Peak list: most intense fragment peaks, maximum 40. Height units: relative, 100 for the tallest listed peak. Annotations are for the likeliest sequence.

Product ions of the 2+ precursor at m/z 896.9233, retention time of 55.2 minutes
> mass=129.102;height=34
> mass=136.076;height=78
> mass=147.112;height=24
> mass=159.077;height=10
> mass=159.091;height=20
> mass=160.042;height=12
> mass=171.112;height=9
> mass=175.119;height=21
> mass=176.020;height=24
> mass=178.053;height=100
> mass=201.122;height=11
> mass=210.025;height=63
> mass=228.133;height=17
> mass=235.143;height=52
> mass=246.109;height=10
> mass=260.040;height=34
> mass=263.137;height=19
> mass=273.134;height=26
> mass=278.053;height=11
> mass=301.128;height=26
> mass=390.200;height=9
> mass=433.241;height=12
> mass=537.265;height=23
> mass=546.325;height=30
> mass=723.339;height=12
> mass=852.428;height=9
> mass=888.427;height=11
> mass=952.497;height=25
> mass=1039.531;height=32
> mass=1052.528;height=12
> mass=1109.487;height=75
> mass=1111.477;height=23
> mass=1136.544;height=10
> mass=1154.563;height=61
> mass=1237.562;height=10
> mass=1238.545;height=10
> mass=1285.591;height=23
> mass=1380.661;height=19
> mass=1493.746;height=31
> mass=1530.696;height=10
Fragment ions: y1 +K = 147.112; y4 +NAT = 433.241; y5 +L = 546.325; y9 = 952.497; y10 +S = 1039.531; y11 +N(+0.98) = 1154.563; y12 +M = 1285.591; y15 +SGT = 1530.696; b2 +VY = 263.137; y1-18 = 129.102; y11-18 = 1136.544; a2 = 235.143; precursor-17^2+ = 888.427; Imm-Y = 136.076
Peptide call: VYSGTMN(+0.98)SGSYVLNATK (prob. 99%)
PTMs: deamidation on N7
Formula: C77H121N19O28S
Mass error: -1.6 ppm
Explained intensity: 40%
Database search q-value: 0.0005
Measured neutral mass: 1791.832 Da
Order not fixed by the main ion series: V1-Y2, S3-T5, G9-V12, N14-T16

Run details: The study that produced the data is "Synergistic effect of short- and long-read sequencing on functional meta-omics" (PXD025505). Conditions of this sample: organism: human gut metagenome; material: feces; clinical group: healthy; extract: protein fraction from sequential DNA/RNA/protein extraction, in-gel tryptic digest. The digest was prepared with trypsin. Measured on Q Exactive HF.